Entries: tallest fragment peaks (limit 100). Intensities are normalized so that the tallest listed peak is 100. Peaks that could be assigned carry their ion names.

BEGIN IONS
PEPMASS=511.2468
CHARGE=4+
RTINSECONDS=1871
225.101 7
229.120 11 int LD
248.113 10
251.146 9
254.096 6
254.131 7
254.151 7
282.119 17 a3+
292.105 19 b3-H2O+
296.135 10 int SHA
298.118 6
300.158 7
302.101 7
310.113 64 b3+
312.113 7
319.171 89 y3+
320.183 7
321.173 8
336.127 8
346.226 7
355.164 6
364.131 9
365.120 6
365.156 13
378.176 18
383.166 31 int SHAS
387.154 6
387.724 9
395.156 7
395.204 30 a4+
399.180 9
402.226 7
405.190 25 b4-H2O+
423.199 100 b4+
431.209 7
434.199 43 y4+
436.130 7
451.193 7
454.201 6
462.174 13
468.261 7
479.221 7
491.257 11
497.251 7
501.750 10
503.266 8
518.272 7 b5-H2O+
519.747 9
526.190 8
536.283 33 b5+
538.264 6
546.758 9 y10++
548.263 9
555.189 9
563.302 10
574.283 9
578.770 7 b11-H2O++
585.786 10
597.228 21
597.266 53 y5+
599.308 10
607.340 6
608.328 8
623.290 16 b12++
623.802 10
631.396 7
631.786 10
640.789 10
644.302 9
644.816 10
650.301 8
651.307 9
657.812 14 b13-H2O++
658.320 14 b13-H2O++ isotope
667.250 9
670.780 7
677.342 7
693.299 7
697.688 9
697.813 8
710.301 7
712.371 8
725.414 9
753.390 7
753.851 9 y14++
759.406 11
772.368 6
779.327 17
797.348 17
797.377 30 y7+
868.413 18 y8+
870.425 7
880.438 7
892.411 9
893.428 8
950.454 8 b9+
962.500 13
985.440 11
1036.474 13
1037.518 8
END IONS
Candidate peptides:
1) GDHLILDADSHASIYDGSR - 99%
Precursor mass error: +3.9 ppm
Share of listed intensity explained: 49%
Bond coverage: 9 of 18
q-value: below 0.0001
Source protein: Serine palmitoyltransferase (spt, A0A0H3C7E9)
Observed mass: 2040.958 Da

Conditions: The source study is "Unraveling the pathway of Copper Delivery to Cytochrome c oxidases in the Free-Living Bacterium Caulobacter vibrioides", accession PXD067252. The sample material stems from Caulobacter vibrioides NA1000. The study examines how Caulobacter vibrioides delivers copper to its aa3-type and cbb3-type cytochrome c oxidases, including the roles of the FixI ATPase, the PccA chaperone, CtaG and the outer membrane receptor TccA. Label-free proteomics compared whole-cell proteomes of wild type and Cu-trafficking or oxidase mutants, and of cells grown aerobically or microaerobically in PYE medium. The peptides result from digestion with trypsin. Measurements were performed with timsTOF Pro as the instrument.